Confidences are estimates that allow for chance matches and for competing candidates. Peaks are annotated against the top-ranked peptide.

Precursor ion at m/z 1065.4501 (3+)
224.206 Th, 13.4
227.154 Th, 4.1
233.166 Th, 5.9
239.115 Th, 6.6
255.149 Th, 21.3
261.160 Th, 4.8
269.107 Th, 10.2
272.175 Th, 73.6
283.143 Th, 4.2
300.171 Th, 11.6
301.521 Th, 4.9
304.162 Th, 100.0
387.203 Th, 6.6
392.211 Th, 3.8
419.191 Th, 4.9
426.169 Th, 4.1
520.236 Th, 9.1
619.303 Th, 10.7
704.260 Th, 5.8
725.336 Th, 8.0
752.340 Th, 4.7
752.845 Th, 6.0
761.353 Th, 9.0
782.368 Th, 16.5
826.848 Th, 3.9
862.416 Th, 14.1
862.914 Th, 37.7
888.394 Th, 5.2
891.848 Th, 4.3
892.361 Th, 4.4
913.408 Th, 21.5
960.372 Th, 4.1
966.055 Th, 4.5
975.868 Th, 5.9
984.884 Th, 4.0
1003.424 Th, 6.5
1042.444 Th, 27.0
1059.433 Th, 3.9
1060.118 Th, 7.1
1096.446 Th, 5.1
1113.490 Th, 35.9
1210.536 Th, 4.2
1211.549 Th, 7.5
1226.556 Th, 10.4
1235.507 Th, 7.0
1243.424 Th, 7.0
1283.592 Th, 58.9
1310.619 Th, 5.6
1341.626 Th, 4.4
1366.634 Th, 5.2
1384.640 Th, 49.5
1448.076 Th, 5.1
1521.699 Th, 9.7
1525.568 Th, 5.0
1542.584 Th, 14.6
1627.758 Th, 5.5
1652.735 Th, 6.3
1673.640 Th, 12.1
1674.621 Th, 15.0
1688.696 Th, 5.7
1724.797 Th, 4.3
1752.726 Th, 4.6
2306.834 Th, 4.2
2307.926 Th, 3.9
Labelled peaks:
- y2 +ER, 304.16
- y3 +D, 419.19
- y4 +T, 520.24
- y5 +V, 619.30
- y6 +Y, 782.37
- y7 +M, 913.41
- y8 +E, 1042.44
- y9 +A, 1113.49
- y11 +GL, 1283.59
- y12 +T, 1384.64
- y13 +H, 1521.70
- y13 2+, 761.35
- y14 +M, 1652.74
- y18 2+, 1096.45
- y20 2+ +YD, 1235.51
- y24 2+, 1448.08
- b2 +WI, 300.17
- b3 +S, 387.20
- b6 +SNH, 725.34
- b7 +Y, 888.39
- b8 +D, 1003.42
- b12, 1542.58
- b13 +M, 1673.64
- b16 2+ +HTG, 984.88
- y12-H2O, 1366.63
- y13-H2O 2+, 752.34
- y13-NH3 2+, 752.85
- b12-NH3, 1525.57
- b16-H2O 2+, 975.87
- a2, 272.18
- precursor-H2O 3+, 1059.43
- int. HT, 239.12
- int. MH, 269.11
Rank 1: WISSNHYDC(+57.02)SYEMHTGLAEMYVTDER
Assignment confidence: almost certain, 99%
Modifications: carbamidomethylation on C9
Theoretical neutral mass: 3193.3216 Da
Mass error: +2.2 ppm
Residues the ladder does not order: W1-I2, S4-H6, C9-E12, E25-R26

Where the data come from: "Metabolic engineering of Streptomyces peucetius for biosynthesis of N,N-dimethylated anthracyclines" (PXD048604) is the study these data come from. The origin of the sample is Streptomyces peucetius subsp. caesius. Enzyme: trypsin. Instrument = Q Exactive HF; fragmentation = HCD.